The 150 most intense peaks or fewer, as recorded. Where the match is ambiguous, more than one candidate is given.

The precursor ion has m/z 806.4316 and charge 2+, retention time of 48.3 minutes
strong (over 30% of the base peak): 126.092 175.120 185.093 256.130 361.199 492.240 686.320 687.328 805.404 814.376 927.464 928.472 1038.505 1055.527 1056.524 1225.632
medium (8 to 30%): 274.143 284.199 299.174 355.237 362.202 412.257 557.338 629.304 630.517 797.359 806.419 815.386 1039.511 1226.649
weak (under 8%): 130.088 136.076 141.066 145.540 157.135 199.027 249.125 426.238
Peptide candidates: {"TTALK(ac)QLQGHMWR": 0.99}
Formula: C71H114N22O19S
Monoisotopic mass: 1610.8351 Da
Precursor error: +8.4 ppm
Explained intensity: 89%
Bond coverage: 10 of 12
Protein's organism: Homo sapiens
Neutral mass: 1610.849 Da
Order not shown by the fragments: T1-A3
Marked peaks: 126.092 (immonium K(ac)-NH3); 175.120 (y1); 185.093 (b2-H2O); 256.130 (b3-H2O); 274.143 (b3); 284.199 (internal LK(ac)); 299.174 (internal K(ac)Q); 355.237 (internal ALK(ac)); 361.199 (y2); 362.202 (y2 isotope); 412.257 (internal LK(ac)Q); 492.240 (y3); 557.338 (b5); 629.304 (y4); 686.320 (y5); 687.328 (y5 isotope); 797.359 (y6-NH3); 814.376 (y6); 815.386 (y6 isotope); 927.464 (y7); 928.472 (y7 isotope); 1038.505 (y8-NH3); 1039.511 (y8-NH3 isotope); 1055.527 (y8); 1056.524 (y8 isotope); 1225.632 (y9)

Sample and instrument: The sample analysed here came from Homo sapiens. The protease used was trypsin. Fragmentation mode: HCD.